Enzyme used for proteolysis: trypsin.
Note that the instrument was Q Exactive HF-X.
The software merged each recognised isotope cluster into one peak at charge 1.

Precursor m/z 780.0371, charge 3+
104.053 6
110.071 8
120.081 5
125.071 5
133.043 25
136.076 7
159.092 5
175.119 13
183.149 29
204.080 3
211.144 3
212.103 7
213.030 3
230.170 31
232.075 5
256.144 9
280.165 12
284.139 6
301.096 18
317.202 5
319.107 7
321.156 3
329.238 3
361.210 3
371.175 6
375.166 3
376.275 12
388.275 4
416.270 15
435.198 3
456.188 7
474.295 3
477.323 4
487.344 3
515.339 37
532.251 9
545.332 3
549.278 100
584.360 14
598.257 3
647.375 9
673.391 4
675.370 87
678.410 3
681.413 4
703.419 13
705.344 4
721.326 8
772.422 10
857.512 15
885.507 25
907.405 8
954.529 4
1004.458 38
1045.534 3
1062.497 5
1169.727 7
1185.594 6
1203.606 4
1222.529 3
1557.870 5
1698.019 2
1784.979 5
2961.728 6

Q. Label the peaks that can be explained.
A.
  175.119 y1
  549.278 y4
  721.326 y6
  907.405 y7
  1004.458 y8
  1222.529 y10
  317.202 b1
  416.270 b2
  515.339 b3
  675.370 b4
  772.422 b5
  885.507 b6
  1045.534 b7
  1203.606 b9
  321.156 y2-NH3
  435.198 y3-NH3
  532.251 y4-NH3
  1185.594 b9-H2O
  388.275 a2
  487.344 a3
  647.375 a4
  857.512 a6
  183.149 int PI-CO
  204.080 int C(cam)A-CO
  211.144 int PI
  212.103 int PN
  232.075 int C(cam)A
  256.144 int PW-CO
  284.139 int PW
  301.096 int C(cam)AS-H2O
  319.107 int C(cam)AS
  371.175 int C(cam)PI
  375.166 int PNY
  456.188 int PWGD
  104.053 immonium M
  133.043 immonium C(cam)
  136.076 immonium Y
  159.092 immonium W
  230.170 cleaved tag

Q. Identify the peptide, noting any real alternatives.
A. (tmt)-SVVC(cam)PIC(cam)ASMPWGDPNYR [0.99]

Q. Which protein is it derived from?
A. E3 ubiquitin-protein ligase RNF114 (RNF114, Q9Y508), residues 170 to 187.

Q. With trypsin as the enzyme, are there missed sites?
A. No.